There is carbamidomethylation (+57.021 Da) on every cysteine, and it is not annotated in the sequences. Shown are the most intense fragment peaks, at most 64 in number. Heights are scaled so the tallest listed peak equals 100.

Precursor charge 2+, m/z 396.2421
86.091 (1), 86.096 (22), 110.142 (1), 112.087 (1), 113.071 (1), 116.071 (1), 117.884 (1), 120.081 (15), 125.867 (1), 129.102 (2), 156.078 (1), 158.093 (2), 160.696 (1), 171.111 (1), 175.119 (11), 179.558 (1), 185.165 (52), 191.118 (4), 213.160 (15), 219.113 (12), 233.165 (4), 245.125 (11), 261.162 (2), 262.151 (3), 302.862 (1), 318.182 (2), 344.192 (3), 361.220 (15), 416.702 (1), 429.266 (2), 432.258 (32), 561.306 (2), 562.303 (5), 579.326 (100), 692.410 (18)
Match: VLFAVSR
Confidence in the match: near certain
Modified residues: none | Formula: C37H62N10O9 | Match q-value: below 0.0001 | Source protein: Low-affinity putrescine importer PlaP (plaP1, A0A0D8FVG0) | Position in protein: 329-335 | Residues the ladder does not order: none
Fragment annotation: 175.119 is y1 +R | 262.151 is y2 +S | 361.220 is y3 +V | 432.258 is y4 +A | 579.326 is y5 +F | 692.410 is y6 +L | 213.160 is b2 +VL | 158.093 is y1-NH3 | 245.125 is y2-NH3 | 344.192 is y3-NH3 | 562.303 is y5-NH3 | 185.165 is a2 | 171.111 is int(AV) | 191.118 is int(FA-CO) | 219.113 is int(FA) | 233.165 is int(LF-CO) | 261.162 is int(LF) | 318.182 is int(FAV) | 86.096 is imm L/I | 112.087 is imm R-NH3 | 120.081 is imm F

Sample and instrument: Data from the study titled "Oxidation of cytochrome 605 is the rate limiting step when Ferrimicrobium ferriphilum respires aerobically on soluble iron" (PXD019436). This sample is of Ferrimicrobium acidiphilum DSM 19497 origin. Sample details: strain: DSM 19497; material: cells. The peptides result from digestion with trypsin. Fragmentation: HCD; instrument: Orbitrap Fusion.